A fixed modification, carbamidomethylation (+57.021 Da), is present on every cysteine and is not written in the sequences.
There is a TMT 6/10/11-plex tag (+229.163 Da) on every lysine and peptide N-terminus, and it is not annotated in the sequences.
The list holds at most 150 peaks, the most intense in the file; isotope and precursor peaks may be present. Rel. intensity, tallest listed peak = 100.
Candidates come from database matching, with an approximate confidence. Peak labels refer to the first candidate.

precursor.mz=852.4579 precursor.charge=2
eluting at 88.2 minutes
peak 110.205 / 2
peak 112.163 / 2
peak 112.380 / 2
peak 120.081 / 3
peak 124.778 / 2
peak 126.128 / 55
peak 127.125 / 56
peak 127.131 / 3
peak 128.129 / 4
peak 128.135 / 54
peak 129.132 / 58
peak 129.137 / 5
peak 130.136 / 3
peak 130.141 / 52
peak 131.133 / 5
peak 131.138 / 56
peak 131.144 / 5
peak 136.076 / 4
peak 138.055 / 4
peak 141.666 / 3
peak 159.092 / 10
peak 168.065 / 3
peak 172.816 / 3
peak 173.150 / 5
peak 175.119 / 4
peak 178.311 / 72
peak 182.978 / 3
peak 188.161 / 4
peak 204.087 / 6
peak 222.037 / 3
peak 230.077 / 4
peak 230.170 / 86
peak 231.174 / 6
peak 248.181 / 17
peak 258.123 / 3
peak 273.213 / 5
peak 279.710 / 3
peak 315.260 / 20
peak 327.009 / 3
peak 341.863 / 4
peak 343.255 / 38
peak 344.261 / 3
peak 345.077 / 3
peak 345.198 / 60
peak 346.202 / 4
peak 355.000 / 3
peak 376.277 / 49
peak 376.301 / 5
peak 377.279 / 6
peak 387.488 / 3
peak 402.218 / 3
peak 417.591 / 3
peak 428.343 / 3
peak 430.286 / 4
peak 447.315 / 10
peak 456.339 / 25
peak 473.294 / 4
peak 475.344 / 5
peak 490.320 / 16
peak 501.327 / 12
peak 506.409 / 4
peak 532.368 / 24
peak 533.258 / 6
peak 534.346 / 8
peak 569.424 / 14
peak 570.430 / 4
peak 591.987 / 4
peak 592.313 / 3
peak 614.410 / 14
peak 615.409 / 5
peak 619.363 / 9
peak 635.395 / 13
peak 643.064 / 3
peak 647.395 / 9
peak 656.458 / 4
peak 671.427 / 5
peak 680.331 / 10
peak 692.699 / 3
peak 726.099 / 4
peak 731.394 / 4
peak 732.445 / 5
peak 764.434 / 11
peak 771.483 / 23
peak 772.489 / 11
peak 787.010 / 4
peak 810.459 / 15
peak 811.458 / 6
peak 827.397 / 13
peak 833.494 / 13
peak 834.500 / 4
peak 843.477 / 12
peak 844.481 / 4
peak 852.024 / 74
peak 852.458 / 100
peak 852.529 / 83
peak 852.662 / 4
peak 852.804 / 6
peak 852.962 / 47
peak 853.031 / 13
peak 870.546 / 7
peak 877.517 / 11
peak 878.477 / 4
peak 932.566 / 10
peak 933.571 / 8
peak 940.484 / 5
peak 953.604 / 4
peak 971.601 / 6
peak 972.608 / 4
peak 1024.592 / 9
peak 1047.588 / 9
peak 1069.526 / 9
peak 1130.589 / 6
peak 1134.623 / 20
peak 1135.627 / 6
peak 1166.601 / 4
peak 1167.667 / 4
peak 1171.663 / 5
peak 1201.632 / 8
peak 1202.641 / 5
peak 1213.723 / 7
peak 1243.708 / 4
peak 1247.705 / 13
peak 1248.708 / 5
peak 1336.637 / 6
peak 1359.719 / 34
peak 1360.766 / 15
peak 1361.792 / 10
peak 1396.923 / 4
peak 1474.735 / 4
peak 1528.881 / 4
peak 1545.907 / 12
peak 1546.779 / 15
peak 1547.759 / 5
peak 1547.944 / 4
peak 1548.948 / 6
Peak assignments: [(376.28, "y1"), (447.32, "y2"), (534.35, "y3"), (635.40, "y4"), (764.43, "y5"), (877.52, "y6"), (1024.59, "y7"), (1171.66, "y8"), (1359.72, "y10"), (345.20, "b1"), (402.22, "b2"), (533.26, "b3"), (680.33, "b4"), (827.40, "b5"), (940.48, "b6"), (1069.53, "b7"), (430.29, "y2-NH3"), (852.46, "precursor^2"), (120.08, "immonium F"), (230.17, "intact tag"), (126.13, "reporter"), (127.13, "reporter"), (127.13, "reporter"), (128.13, "reporter"), (128.14, "reporter"), (129.13, "reporter"), (129.14, "reporter"), (130.14, "reporter"), (130.14, "reporter"), (131.13, "reporter"), (131.14, "reporter"), (131.14, "reporter"), (231.17, "intact tag M+1"), (346.20, "b1 M+1"), (377.28, "y1 M+1")]
Best match: N(+0.98)GMFFIETSAK - near certain
Mods: deamidation on N1 | Molecular formula: C72[13C]8H124N14[15N]2O22S | Explained intensity: 46% | Cleavages seen: 10 of 10 | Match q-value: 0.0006 | Precursor neutral mass: 1702.901 Da

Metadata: Organism of origin: Arabidopsis thaliana. Recorded for this sample: strain: Col-4; material: seedlings; genotype: wild type; medium: half-strength Murashige and Skoog, 1% sucrose, agar; fraction: 5. The proteins were cleaved with trypsin. Precursors were fragmented using HCD; instrument: Orbitrap Fusion Lumos.